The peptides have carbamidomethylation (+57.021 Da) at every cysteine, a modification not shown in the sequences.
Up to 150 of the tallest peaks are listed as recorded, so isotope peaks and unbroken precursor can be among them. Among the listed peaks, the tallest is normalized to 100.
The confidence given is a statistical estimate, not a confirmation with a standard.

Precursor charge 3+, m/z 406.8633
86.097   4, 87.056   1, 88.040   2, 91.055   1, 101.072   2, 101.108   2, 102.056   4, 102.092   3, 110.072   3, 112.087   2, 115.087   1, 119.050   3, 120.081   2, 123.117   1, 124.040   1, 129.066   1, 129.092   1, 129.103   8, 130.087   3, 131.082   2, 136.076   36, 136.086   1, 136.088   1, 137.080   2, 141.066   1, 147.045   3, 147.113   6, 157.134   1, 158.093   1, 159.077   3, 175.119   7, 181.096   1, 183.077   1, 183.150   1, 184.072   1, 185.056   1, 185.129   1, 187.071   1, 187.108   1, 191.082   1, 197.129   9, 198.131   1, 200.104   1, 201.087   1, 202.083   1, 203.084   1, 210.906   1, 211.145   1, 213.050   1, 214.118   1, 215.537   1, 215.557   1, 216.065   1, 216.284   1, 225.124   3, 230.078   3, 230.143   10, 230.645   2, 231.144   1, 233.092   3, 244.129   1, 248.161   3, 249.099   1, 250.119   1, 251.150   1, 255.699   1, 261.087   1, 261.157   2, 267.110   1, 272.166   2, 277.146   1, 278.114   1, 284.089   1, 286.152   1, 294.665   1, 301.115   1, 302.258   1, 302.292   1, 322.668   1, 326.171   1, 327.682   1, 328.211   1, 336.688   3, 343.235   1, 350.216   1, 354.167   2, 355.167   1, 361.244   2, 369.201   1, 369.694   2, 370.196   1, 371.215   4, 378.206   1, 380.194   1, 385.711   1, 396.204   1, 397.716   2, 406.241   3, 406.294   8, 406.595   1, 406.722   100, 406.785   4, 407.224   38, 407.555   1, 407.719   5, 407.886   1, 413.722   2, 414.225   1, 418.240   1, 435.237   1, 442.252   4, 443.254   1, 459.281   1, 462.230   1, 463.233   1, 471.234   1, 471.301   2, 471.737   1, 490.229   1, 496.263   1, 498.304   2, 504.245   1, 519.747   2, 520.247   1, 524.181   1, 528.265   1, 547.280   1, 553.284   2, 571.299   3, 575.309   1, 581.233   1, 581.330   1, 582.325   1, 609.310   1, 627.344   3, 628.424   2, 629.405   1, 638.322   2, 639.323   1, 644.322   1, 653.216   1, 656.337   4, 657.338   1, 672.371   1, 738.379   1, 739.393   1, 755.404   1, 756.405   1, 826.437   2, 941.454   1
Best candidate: YNDAQEHLTK
Estimated confidence: very high, 99%
Chemical formula: C52H79N15O19 | Calculated mass: 1217.5677 Da | Error: +0.3 ppm | Protein's organism: Ectocarpus siliculosus | Neutral mass: 1217.568 Da | Specificity: one end was not made by the enzyme
Labelled peaks: [(86.097, "imm(L/I)"), (87.056, "imm(N)"), (88.040, "imm(D)"), (101.072, "imm(Q)"), (101.108, "imm(K)"), (102.056, "imm(E)"), (110.072, "imm(H)"), (129.103, "y1-H2O"), (130.087, "y1-NH3"), (136.076, "imm(Y)"), (137.080, "imm(Y)+i"), (147.113, "y1"), (248.161, "y2"), (250.119, "a2"), (261.087, "b2-NH3"), (278.114, "b2"), (301.115, "int(NDA)"), (343.235, "y3-H2O"), (361.244, "y3"), (369.201, "y6-H2O^2"), (369.694, "y6-NH3^2"), (370.196, "y6-NH3^2+i"), (378.206, "y6^2"), (380.194, "int(EHL)"), (413.722, "y7^2"), (414.225, "y7^2+i"), (462.230, "y8-H2O^2"), (471.234, "y8^2"), (471.737, "y8^2+i"), (498.304, "y4"), (519.747, "y9-NH3^2"), (520.247, "y9-NH3^2+i"), (528.265, "y9^2"), (627.344, "y5"), (738.379, "y6-NH3"), (755.404, "y6"), (756.405, "y6+i"), (826.437, "y7"), (941.454, "y8")]

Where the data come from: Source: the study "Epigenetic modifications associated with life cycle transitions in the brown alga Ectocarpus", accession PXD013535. Taxonomy: Ectocarpus siliculosus. Recorded for this sample: strain: Ec32; material: histones from isolated nuclei; extract: acid-extracted histones, SDS-PAGE gel band, protease digest. Proteolytic enzyme: trypsin. For these measurements the instrument was Q Exactive HF-X and fragmentation was done by HCD.